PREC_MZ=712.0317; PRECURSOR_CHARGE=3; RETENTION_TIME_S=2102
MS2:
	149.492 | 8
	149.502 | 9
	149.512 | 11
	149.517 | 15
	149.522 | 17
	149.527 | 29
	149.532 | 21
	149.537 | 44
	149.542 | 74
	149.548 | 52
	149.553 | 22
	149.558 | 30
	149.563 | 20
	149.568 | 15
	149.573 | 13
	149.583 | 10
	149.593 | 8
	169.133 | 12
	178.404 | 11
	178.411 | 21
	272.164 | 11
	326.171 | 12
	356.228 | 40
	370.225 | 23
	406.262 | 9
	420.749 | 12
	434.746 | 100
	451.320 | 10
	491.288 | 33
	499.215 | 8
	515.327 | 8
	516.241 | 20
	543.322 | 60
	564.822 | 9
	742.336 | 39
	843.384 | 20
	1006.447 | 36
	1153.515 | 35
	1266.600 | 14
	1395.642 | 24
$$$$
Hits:
#1 (tmtpro)-THPVEIFYTPEPERD (prob. 0.99)
Mods: a TMTpro tag on the N-terminus
Molecular formula: C91[13C]7H145N21[15N]2O30
Calculated mass: 2133.0703 Da
Error: +1.4 ppm
Bonds covered: 9 of 14
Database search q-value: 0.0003
Source protein: ATP-dependent RNA helicase DHX15 (DHX15, O43143)
Protein's organism: Homo sapiens
Peptide ends: one end was not made by the enzyme
Peak assignments:
y4: 516.241
y6: 742.336
y7: 843.384
y8: 1006.447
y9: 1153.515
y10: 1266.600
y11: 1395.642
b1: 406.262
b2: 543.322
b2(2+): 272.164
b4(2+): 370.225
b5(2+): 434.746
b6(2+): 491.288
b7(2+): 564.822
y4-NH3: 499.215
a2: 515.327
int(PVE): 326.171

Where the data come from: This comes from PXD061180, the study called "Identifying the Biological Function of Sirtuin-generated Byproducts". The origin of the sample is Homo sapiens. Recorded for this sample: strain: HCT116; material: cell lysate; extract: soluble fraction after 48-58 °C heat gradient; multiplexed treatments: water control, O-acetyl-ADP-ribose, ADP-ribose, nicotinamide, NAD, AMP (1 mM each). The enzyme used for digestion was trypsin. Mass spectrometer: Orbitrap Fusion Lumos. Fragmentation method: HCD.